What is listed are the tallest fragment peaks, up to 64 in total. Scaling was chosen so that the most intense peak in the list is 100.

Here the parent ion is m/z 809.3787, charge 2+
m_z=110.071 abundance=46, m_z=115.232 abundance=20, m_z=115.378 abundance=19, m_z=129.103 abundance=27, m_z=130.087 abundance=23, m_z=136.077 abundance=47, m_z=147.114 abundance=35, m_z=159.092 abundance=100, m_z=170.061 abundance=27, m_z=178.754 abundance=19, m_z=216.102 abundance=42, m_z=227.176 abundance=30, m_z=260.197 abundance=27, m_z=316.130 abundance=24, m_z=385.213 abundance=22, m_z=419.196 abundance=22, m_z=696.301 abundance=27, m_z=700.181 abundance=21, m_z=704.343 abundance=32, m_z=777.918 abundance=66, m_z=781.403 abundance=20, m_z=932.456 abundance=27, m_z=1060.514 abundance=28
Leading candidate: WENQQDLDAEELK (prob. 99%)
Modifications: none
Molecular formula: C69H104N18O27
Calculated mass: 1616.7318 Da
Share of listed intensity explained: 43%
Cleavages seen: 6 of 12
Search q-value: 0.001
From protein: tRNA pseudouridine(31) synthase (PUS6, P53294)
Taxon: Saccharomyces cerevisiae
Observed mass: 1616.743 Da
Assignments:
y1-18 129.10
y1-17 130.09
y1 147.11
imm(W) 159.09
y2 260.20
b2 316.13
y6 704.34
y8 932.46
y9 1060.51

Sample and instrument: Sample origin: Saccharomyces cerevisiae. Sample details: material: mitochondria; genotype: fmp40 deletion; method: Orbitrap Exploris 480, DDA positive mode. The enzyme used for digestion was trypsin. Precursor fragmentation: HCD.